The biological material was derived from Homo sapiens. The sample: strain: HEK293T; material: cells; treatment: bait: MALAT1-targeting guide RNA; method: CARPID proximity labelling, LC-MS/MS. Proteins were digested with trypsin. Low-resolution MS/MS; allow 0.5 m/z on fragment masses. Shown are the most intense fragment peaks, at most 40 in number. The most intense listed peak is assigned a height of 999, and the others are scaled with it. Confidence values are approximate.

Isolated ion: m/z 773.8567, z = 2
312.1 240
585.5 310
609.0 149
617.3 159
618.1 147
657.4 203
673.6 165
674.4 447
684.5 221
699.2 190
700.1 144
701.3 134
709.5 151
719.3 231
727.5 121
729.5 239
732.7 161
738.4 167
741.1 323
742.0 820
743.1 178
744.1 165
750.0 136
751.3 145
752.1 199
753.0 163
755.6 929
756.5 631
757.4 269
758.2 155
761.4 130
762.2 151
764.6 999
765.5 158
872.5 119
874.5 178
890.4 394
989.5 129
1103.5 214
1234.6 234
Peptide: AQIMNVSW[+31.9898]SADHR
Certainty: leaning
Measured neutral mass: 1545.699 Da
Ion assignments: 312.1 (y2+), 585.5 (y5+), 657.4 (b6+), 674.4 (y11++), 738.4 (y12++), 764.6 (precursor-H2O++), 872.5 (y7-H2O+), 890.4 (y7+), 989.5 (y8+), 1103.5 (y9+), 1234.6 (y10+)